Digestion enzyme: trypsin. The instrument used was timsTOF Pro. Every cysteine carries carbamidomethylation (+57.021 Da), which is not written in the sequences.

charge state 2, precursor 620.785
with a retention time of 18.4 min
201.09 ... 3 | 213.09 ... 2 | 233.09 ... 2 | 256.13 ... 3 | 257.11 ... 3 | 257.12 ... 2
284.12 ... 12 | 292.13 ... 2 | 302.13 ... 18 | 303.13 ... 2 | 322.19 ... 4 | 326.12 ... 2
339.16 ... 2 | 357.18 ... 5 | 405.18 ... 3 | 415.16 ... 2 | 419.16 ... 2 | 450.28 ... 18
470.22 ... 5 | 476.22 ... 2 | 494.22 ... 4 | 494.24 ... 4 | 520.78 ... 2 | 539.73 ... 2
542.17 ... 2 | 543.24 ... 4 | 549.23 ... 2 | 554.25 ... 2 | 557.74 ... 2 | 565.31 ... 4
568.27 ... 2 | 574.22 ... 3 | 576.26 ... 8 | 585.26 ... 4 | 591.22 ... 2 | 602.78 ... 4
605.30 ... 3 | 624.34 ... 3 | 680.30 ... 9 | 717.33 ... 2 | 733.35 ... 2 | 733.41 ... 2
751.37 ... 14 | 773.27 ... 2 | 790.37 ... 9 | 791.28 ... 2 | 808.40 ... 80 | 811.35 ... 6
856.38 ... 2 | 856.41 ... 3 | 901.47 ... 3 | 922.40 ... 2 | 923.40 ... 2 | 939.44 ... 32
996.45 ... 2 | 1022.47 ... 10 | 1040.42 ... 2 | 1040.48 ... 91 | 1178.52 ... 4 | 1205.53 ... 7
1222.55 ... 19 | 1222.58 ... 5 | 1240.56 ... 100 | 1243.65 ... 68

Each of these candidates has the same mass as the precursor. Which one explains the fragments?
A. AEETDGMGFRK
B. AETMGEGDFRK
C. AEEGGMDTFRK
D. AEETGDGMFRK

Best fit: B
Compare the matched b and y ions: 5 for A, 11 for B, 5 for C and 5 for D.

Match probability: 0.99
What each peak is: y3 +FRK at 450.28; y4 +D at 565.31; y6 +EG at 751.37; y7 +G at 808.40; y8 +M at 939.44; y8++ at 470.22; y9 +T at 1040.48; y10++ +E at 585.26; b2 +AE at 201.09; b3 +T at 302.13; b8 at 791.28; y5-NH3 at 605.30; y6-H2O at 733.35; y8-NH3 at 922.40; y9-H2O at 1022.47; y10-H2O++ at 576.26; b3-H2O at 284.12; b4-H2O at 415.16; b8-H2O at 773.27; precursor at 1240.56; internal-TM at 233.09; internal-ETMG at 419.16; y8-NH3 13C at 923.40